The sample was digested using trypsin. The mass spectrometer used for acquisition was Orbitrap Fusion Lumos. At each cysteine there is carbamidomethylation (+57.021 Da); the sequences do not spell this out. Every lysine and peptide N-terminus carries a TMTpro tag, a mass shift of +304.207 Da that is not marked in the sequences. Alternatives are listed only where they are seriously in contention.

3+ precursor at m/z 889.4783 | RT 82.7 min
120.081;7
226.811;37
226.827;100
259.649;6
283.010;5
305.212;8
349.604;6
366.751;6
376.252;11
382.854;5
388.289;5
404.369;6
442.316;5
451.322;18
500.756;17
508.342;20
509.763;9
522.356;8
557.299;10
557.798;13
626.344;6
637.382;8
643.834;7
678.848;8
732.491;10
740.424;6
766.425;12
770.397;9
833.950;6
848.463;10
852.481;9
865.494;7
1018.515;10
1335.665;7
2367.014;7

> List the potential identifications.
ASYSGFTLVLDSQQVEEGK
Reliability: almost certain, 99%

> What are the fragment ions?
y1	451.322
y2	508.342
y3	637.382
y4	766.425
y5	865.494
b1	376.252
b3	626.344
b5	770.397
b7	1018.515
y5-NH3	848.463
Imm-F	120.081
cleaved tag	305.212